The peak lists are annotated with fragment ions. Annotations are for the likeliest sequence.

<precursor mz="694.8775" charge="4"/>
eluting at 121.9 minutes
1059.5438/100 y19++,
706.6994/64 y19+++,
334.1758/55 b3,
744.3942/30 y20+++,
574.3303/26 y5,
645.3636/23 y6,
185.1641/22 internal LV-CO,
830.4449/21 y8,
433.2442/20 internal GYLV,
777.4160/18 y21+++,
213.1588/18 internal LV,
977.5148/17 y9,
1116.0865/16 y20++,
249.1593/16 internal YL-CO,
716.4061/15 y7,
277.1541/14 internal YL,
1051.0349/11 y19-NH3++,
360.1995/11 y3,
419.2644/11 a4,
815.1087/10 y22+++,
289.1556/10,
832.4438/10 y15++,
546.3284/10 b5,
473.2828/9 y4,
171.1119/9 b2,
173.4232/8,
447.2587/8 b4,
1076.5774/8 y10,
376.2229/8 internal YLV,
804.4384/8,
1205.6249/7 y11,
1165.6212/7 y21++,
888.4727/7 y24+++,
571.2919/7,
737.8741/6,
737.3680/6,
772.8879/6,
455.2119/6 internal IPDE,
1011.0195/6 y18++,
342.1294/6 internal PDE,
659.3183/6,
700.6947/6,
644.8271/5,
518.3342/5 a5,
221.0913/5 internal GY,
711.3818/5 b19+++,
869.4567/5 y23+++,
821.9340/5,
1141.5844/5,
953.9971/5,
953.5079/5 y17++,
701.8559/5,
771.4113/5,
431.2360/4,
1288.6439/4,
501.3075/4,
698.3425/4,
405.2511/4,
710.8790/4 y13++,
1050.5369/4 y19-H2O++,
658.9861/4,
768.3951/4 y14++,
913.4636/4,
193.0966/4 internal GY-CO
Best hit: IGYLVIPDELKDSKEVFNAATIANR, 0.99
Mods: none
Calculated monoisotopic mass: 2775.4807 Da
Precursor error: +0.1 ppm
Explained intensity: 84%
Cleavages seen: 20 of 24
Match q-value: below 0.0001
Protein match: Aminotransferase (CLOSTASPAR_03207, C0D1R8)
Position in protein: 254-278
Neutral mass: 2775.481 Da

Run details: Recorded for this sample: material: cell lysate; treatment: vehicle (DMSO); time: 4 h. Cleavage enzyme: trypsin. The instrument used was Orbitrap Fusion.